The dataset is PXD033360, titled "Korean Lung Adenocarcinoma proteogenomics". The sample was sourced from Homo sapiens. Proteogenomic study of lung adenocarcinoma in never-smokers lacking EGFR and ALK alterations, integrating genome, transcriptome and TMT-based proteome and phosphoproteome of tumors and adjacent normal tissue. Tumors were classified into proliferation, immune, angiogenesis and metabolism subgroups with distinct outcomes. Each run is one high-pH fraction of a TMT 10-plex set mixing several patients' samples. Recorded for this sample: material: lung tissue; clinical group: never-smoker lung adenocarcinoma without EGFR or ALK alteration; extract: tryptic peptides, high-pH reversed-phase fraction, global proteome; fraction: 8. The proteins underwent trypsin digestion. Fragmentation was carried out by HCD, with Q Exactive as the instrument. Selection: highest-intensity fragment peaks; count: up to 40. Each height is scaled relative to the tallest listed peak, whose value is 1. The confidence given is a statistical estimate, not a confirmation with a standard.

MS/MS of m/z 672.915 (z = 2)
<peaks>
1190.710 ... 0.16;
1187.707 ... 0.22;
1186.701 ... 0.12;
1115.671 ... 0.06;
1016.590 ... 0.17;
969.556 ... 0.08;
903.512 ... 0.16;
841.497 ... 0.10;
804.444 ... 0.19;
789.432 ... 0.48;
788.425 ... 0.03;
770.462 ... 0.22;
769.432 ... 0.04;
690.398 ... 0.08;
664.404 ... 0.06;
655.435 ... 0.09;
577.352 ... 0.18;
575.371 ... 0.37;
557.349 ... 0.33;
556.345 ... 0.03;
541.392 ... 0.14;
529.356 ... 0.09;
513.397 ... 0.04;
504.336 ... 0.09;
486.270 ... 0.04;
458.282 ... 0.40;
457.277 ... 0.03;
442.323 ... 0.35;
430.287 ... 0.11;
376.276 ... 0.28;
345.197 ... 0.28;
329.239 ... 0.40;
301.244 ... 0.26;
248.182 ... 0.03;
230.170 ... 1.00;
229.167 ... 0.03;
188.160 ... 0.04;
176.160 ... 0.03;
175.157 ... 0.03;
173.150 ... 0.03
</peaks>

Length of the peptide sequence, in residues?
The peptide has 8 residues.

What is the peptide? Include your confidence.
(tmt)-VLVNDAQK(tmt) - 0.99

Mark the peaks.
[(376.28, "y1"), (504.34, "y2"), (575.37, "y3"), (690.40, "y4"), (804.44, "y5"), (903.51, "y6"), (1016.59, "y7"), (329.24, "b1"), (442.32, "b2"), (541.39, "b3"), (655.44, "b4"), (770.46, "b5"), (841.50, "b6"), (969.56, "b7"), (301.24, "a1"), (513.40, "a3"), (664.40, "precursor-NH3++"), (230.17, "intact tag")]

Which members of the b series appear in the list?
b1, b2, b3, b4, b5, b6 and b7.

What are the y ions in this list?
y1, y2, y3, y4, y5, y6 and y7.

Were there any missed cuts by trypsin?
It has none.